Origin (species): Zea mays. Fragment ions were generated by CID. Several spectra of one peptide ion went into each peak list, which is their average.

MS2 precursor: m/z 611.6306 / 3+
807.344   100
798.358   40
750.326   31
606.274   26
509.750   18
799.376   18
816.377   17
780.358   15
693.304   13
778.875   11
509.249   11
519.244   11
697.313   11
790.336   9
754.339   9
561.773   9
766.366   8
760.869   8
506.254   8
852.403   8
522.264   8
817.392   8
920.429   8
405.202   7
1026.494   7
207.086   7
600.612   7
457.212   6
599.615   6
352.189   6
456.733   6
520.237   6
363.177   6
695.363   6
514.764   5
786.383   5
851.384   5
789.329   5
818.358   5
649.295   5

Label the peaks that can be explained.
TLH internal 352.19 | y3 405.20 | b8++ 457.21 | y10++ 509.25 | y4 519.24 | b11-H2O++ 561.77 | y5 606.27 | y6 693.30 | b6-H2O 697.31 | y7 750.33 | y15++ 778.88 | y8-H2O 789.33 | b7-H2O 798.36 | y8 807.34 | b7 816.38 | b7 isotope 817.39 | y16++ 852.40 | y9 920.43

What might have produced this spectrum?
1. EFTLHSTPLGGSSNTER - 99%

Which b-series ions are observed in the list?
b7 and b8.